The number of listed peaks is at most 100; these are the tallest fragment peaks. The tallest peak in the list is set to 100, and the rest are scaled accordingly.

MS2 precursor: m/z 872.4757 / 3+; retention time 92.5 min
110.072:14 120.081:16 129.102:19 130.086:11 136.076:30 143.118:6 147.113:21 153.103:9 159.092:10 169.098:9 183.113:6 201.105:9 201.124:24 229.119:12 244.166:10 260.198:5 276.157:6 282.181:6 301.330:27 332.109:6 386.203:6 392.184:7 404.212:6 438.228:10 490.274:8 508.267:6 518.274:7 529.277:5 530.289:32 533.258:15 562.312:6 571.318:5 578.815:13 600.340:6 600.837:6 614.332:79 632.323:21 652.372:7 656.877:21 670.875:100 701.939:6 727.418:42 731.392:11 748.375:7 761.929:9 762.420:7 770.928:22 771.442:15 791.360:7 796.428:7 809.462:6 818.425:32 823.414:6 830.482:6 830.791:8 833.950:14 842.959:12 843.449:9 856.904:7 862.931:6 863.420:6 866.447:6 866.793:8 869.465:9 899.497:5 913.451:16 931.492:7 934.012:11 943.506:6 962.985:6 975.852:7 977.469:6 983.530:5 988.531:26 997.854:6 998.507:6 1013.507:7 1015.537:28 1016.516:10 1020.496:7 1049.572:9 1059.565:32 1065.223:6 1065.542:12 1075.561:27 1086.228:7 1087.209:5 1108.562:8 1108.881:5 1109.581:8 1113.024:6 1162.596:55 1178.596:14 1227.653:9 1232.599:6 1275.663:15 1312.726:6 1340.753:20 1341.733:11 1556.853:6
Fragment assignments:
Imm-H: 110.072
y1-H2O: 129.102
y1-NH3: 130.086
a2: 143.118
y1: 147.113
b2-H2O: 153.103
internal AP: 169.098
internal IS-H2O: 183.113
internal IS: 201.124
internal VE: 229.119
y2: 276.157
internal IAP: 282.181
y3-H2O: 386.203
y3: 404.212
b8²⁺: 438.228
a5: 490.274
b5: 518.274
y10-H2O²⁺: 529.277
b10²⁺: 530.289
y4: 533.258
b11²⁺: 578.815
b12²⁺: 614.332
b6: 632.323
b13²⁺: 670.875
b14²⁺: 727.418
y6: 731.392
b15-H2O²⁺: 761.929
b15-NH3²⁺: 762.420
b15²⁺: 770.928
y7: 818.425
b17-H2O²⁺: 833.950
b17²⁺: 842.959
parent-NH3³⁺: 866.793
b18²⁺: 899.497
b19-H2O²⁺: 934.012
b9: 988.531
y20²⁺: 1049.572
b10: 1059.565
y10: 1075.561
y11: 1162.596
b12: 1227.653
y12: 1275.663
b13: 1340.753
y15: 1556.853
ID: AVD[Dehydrated]HINSRIAPALISSGISVVEQEK (70%)

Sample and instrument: Sample from Mus musculus. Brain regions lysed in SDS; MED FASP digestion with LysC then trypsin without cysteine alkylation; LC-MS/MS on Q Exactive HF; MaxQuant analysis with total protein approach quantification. The sample: strain: C57BL/10J; extract: SDS lysate, MED FASP LysC and trypsin digest. Proteolysis was carried out with trypsin. Instrument = Q Exactive HF; fragmentation = HCD.